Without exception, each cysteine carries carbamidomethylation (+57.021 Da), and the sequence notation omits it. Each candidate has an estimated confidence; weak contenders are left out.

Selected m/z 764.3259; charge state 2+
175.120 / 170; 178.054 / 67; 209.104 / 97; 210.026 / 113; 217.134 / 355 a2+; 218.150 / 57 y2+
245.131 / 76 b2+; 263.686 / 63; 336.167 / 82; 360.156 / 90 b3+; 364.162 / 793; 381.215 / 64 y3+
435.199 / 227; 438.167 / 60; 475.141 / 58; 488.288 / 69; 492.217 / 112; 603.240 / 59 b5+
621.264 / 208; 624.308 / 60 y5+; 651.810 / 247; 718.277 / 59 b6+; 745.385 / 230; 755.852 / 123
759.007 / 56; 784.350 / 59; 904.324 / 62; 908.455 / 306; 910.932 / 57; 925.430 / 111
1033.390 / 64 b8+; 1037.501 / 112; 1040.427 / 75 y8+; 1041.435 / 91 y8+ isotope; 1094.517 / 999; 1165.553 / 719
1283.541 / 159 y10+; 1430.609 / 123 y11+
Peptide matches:
#1 PFDQDDWENYAK | high, 99%
Modifications: none | Theoretical neutral mass: 1526.6314 Da | Share of listed intensity explained: 20% | Bonds covered: 10 of 11 | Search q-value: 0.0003 | Termini: one end was not made by the enzyme | Residues the ladder does not order: A11-K12

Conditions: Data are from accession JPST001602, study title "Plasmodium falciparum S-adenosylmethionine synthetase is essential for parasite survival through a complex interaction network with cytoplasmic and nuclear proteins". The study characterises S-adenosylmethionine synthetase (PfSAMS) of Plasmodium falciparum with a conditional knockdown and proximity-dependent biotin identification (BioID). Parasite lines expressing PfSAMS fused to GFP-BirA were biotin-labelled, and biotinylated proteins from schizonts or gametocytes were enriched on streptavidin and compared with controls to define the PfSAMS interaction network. Protease for the digest: trypsin. The spectra were recorded with HCD fragmentation.